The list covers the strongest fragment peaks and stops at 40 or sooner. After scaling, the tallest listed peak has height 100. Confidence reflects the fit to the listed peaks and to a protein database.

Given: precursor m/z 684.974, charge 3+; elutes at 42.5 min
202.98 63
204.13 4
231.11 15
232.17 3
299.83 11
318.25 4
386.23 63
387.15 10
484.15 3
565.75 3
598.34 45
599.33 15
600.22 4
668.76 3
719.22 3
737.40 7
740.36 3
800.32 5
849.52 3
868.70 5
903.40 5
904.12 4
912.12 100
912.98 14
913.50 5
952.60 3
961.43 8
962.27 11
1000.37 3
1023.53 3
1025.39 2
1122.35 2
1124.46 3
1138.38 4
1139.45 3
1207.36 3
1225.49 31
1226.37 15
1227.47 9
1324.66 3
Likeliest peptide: MVSFDRPGYAESDPDPNR
Confidence: confident
Lower-ranked matches: none
Molecular formula: C87H129N25O31S; Theoretical neutral mass: 2051.9007 Da; Matched intensity: 72%; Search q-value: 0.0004; Order taken from the database: F4-D5, R6-Y9, S12-D13, P14-D15, P16-R18
Fragment ions:
a2	202.98
b2	231.11
y5²⁺	299.83
b3	318.25
y3	386.23
y3 13C	387.15
y4-NH3	484.15
y5	598.34
y5 13C	599.33
y13²⁺	737.40
y7	800.32
y15²⁺	868.70
y16²⁺	912.12
y17-H2O²⁺	952.60
y17²⁺	961.43
y9	1000.37
b10	1124.46

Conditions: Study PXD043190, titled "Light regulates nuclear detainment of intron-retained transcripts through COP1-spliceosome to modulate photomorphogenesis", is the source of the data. organism=Arabidopsis thaliana. Sample details: genotype: DCS6 overexpression (YFP tag); treatment: immunoprecipitation bait DCS6 (YFP tag). enzyme=trypsin. The fragmentation method was HCD, and the measurements were made on Orbitrap Fusion. Expect fragment mass errors of up to 0.5 m/z.